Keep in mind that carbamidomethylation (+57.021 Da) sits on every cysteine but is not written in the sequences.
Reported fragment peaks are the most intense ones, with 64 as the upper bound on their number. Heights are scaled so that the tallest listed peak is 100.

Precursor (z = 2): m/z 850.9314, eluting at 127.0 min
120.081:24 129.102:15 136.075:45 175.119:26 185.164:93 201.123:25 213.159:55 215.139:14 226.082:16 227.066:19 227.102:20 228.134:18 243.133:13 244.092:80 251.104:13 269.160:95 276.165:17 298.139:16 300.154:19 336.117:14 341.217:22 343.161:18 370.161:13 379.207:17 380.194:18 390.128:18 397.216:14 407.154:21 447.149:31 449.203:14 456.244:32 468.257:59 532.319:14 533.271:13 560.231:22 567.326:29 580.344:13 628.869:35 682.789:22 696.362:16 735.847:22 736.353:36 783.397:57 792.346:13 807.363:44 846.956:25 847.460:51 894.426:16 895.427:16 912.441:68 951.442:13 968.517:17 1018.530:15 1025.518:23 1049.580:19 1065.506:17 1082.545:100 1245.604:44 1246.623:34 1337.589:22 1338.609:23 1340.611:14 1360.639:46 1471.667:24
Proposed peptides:
- LVQDYGLESEVAQHL (prob. 99%)
PTMs: none
Chemical formula: C75H117N19O26
Mass error: +3.8 ppm
Matched intensity: 65%
From protein: Glycerol-3-phosphate dehydrogenase, mitochondrial (GPD2, P43304)
Protein positions: 483-497
Organism: Homo sapiens
Observed mass: 1699.848 Da
Order taken from the database: L1-V2, H14-L15
Annotated peaks:
136.075  imm Y
185.164  a_2
213.159  b_2
215.139  int. LE-CO
228.134  int. VQ
243.133  int. LE
244.092  int. QD
269.160  y_2
300.154  int. GLE
336.117  int. DYG
341.217  b_3
343.161  int. VQD
379.207  y_3-H2O
380.194  y_3-NH3
397.216  y_3
407.154  int. QDY
449.203  int. DYGL
456.244  b_4
468.257  y_4
533.271  y_10-NH3(2+)
567.326  y_5
696.362  y_6
735.847  y_13-H2O(2+)
736.353  y_13-H2O(2+) 13C
783.397  y_7
894.426  y_8-H2O
895.427  y_8-NH3
912.441  y_8
1025.518  y_9
1065.506  y_10-NH3
1082.545  y_10
1245.604  y_11
1360.639  y_12
1471.667  y_13-NH3

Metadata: Source species: Homo sapiens. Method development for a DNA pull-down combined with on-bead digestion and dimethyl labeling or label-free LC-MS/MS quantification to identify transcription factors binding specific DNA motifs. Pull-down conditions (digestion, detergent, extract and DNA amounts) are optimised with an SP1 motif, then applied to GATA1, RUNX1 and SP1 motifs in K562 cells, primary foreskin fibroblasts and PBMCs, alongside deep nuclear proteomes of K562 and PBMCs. Conditions of this sample: strain: K562; treatment: none (nuclear proteome); extract: nuclear extract, FASP digest; method: label-free, SAX fractionation; fraction: SAX pH 3. Fragmented using HCD.